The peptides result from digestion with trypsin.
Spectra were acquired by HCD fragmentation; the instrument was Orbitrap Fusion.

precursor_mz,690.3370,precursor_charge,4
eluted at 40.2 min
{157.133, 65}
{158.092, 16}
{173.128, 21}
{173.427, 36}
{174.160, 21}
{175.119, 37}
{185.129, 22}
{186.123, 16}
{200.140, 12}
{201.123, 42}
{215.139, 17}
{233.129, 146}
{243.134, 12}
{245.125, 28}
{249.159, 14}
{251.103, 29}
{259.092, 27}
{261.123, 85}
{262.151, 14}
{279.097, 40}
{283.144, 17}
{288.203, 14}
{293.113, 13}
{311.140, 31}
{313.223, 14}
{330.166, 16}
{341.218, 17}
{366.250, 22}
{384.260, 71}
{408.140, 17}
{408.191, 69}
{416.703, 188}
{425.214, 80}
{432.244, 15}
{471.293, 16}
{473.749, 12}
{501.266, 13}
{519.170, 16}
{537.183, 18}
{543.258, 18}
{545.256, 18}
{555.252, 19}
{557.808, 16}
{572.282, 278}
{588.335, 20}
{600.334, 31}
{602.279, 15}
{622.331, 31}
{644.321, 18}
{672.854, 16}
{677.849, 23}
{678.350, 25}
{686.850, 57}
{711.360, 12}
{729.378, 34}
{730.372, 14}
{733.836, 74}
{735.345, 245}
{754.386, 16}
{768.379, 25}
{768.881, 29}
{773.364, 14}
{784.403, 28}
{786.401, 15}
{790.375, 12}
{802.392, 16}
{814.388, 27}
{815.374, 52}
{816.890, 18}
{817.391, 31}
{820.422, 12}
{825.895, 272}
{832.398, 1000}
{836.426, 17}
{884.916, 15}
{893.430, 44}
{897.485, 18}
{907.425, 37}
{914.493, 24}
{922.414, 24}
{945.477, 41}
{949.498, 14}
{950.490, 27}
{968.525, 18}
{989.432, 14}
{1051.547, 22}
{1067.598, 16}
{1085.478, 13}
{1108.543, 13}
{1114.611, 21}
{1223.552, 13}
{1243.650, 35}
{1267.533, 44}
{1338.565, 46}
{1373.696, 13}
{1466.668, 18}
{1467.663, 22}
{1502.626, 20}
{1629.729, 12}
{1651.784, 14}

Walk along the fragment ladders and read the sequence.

The precursor at m/z 690.3370, charge 4+, has a neutral mass of 2757.319 Da.

Starting from water plus a proton (19.018), the y series reads from the C-terminus:
y1 175.119: +156.101 = R
y2 262.151: +87.032 = S
y3 425.214: +163.063 = Y
y4 572.282: +147.068 = F
y5 735.345: +163.063 = Y
y6 832.398: +97.053 = P
y7 945.477: +113.079 = L/I
y8 1108.543: +163.066 = Y
Gap between the last y ion and the whole peptide (MH+): 1649.78 = a stretch of undetermined residues

For the b series, read from the N-terminus and start from a proton (1.007):
b2 185.129: +184.122 = a gap (could be A + L/I, in either order)
b3 313.223: +128.094 = K
b4 384.260: +71.037 = A
b5 471.293: +87.033 = S
b6 600.334: +129.041 = E
b7 729.378: +129.044 = E
b8 786.401: +57.023 = G
b9 914.493: +128.092 = K
b11 1114.611: +200.118 = a gap (could be L/I + S, or T + V, in either order)
b12 1243.650: +129.039 = E

Between the cleavages of b 1243.650 and y 1108.543, by the precursor mass: 407.14 = a stretch of undetermined residues

Partial sequence: <184.122>KASEEGK<200.118>E<407.14>YLPYFYSR. L stands for leucine or isoleucine, which have the same mass.

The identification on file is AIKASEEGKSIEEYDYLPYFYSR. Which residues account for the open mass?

Gap 184.122 -> AI (184.121)
Gap 200.118 -> SI (200.116)
Gap 407.14 -> EYD (407.133)
Total: 2757.317 Da calculated, 2757.319 Da from the precursor.

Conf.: very high, 99%
Assignments: 157.133 is a_2, 158.092 is y_1-NH3, 173.128 is int(SI-CO), 175.119 is y_1, 185.129 is b_2, 186.123 is int(GK), 200.140 is int(KA), 201.123 is int(SI), 215.139 is int(IE-CO), 233.129 is int(PY-CO), 243.134 is int(IE), 245.125 is y_2-NH3, 251.103 is int(YS), 259.092 is int(EE), 261.123 is int(PY), 262.151 is y_2, 279.097 is int(YD), 283.144 is int(YF-CO), 293.113 is int(EY), 311.140 is int(YF), 313.223 is b_3, 330.166 is int(SIE), 366.250 is b_4-H2O, 384.260 is b_4, 408.140 is int(EYD), 408.191 is y_3-NH3, 416.703 is y_6^2+, 425.214 is y_3, 471.293 is b_5, 501.266 is b_10^2+, 537.183 is int(EEYD), 555.252 is y_4-NH3, 557.808 is b_11^2+, 572.282 is y_4, 600.334 is b_6, 622.331 is b_12^2+, 677.849 is b_13-H2O^2+, 678.350 is b_13-H2O^2+ M+1, 686.850 is b_13^2+, 711.360 is b_7-H2O, 729.378 is b_7, 735.345 is y_5, 768.379 is b_14^2+, 768.881 is b_14^2+ M+1, 786.401 is b_8, 814.388 is y_6-H2O, 815.374 is y_6-NH3, 816.890 is b_15-H2O^2+, 817.391 is b_15-H2O^2+ M+1, 825.895 is b_15^2+, 832.398 is y_6, 907.425 is b_16^2+, 914.493 is b_9, 945.477 is y_7, 1108.543 is y_8, 1114.611 is b_11, 1243.650 is b_12